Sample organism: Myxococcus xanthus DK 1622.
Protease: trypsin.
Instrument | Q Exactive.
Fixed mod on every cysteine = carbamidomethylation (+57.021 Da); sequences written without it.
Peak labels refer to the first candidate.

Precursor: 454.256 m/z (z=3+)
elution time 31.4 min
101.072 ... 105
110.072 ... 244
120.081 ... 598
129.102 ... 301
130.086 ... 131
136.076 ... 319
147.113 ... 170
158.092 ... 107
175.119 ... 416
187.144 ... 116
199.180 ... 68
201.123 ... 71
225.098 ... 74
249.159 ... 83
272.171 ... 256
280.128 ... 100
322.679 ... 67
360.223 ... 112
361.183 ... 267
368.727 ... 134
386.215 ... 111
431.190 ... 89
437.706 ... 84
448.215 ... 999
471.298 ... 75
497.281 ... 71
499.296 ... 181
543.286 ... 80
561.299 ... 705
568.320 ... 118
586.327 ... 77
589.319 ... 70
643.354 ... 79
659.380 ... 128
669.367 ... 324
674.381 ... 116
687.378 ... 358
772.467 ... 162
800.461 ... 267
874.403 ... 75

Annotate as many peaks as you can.
448.215: y4
561.299: y5
175.119: y1
687.378: b7
669.367: b7-H2O
361.183: y3
800.461: b8
499.296: b5
772.467: a8
659.380: a7
568.320: b6-H2O
674.381: y6
386.215: b4
158.092: y1-NH3
431.190: y4-NH3
543.286: y5-H2O
586.327: b6
201.123: internal IS

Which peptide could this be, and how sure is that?
- GRATISTLLSGER | 0.99

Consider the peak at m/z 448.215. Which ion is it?
That peak, m/z 448.215, is y4: the last 4 residues (SGER), charge 1+.

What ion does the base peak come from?
The ion at m/z 448.215 is y4, corresponding to the last 4 residues (SGER), charge 1+.